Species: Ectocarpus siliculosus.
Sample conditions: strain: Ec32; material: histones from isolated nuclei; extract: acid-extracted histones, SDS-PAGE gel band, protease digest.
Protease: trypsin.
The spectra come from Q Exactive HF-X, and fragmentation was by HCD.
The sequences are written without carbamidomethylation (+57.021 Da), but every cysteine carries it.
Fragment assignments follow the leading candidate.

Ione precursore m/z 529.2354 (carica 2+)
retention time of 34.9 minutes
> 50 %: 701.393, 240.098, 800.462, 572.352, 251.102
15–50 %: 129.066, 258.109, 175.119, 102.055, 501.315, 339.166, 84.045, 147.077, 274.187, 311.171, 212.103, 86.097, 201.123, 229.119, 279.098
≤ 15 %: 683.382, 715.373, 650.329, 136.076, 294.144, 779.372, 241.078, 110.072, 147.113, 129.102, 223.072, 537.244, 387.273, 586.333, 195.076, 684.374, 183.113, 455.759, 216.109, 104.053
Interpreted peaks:
y1 +R: 175.119
y4 +M(+15.99)TN: 537.244
y5 +L: 650.329
y6 +E: 779.372
b2 +DY: 279.098
y5-CH4SO: 586.333
y6-CH4SO: 715.373
a2: 251.102
imm E-H2O: 84.045
imm L/I: 86.097
imm E: 102.055
imm M: 104.053
imm Y: 136.076
Potential peptides:
#1 DYELM(+15.99)TNR [99%]
Modifications: oxidation on M5; Formula: C43H68N12O17S; Calculated monoisotopic mass: 1056.4546 Da; Mass error: +1.5 ppm; Explained intensity: 26%; Backbone bonds with an ion: 4 of 7; From protein: Imm downregulated 15 (Esi_0008_0225, D7G761); Species: Ectocarpus siliculosus; Stretches of unproven order: D1-Y2, M5-N7